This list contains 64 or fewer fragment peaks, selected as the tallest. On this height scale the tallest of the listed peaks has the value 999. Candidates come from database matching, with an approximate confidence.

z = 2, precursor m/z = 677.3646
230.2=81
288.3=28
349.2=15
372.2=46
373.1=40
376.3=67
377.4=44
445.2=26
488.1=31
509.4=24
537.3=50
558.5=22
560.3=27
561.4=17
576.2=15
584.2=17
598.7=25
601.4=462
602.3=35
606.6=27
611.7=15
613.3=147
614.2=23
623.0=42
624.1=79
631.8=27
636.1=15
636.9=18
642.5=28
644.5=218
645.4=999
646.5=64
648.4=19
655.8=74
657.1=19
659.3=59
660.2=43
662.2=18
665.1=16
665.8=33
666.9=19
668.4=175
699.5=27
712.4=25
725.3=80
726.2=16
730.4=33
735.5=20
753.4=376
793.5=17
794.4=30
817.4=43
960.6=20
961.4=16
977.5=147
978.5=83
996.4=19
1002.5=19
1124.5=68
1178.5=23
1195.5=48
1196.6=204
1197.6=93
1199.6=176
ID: (tmt)-FC(cam)SEPQK(tmt) (confidence 99%)
Molecular formula: C54[13C]8H98N12[15N]2O17S | Error: -1.3 ppm | Protein match: DNA-directed RNA polymerase, mitochondrial (POLRMT, O00411) | Neutral mass: 1352.715 Da | Order taken from the database: P5-Q6
Peak annotations: y3 601.4, b4 753.4, p-H2O 2+ 668.4, y6 977.5, b6 978.5, a4 725.3, y1 376.3, b2 537.3, y3 iso1 602.3, y4 730.4, y4-H2O 712.4, a2 509.4, a1 349.2

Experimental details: This one is from Homo sapiens. Sample details: fraction: 5. Protein cleavage by trypsin. Data were collected with CID fragmentation on Orbitrap Fusion Lumos. Fragment m/z values are accurate only to about 0.5.